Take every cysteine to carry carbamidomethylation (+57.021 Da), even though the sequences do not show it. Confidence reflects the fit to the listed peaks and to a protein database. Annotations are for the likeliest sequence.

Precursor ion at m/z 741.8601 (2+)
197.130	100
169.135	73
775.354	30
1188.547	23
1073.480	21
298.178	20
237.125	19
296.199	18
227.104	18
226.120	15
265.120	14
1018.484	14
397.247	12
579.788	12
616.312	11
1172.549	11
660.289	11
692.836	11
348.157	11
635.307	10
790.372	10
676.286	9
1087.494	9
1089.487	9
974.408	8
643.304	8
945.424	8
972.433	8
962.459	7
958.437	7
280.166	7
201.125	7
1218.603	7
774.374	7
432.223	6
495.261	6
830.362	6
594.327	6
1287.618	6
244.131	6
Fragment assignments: no assignments
First choice: unassigned

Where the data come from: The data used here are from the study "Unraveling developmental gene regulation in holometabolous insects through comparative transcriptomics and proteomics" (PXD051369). Biological source: Bombyx mori. Experimental condition: material: whole animal; time: egg, freshly laid (white); stage: egg. Cleavage enzyme: trypsin. Which instrument and fragmentation? Orbitrap Exploris 480 and HCD.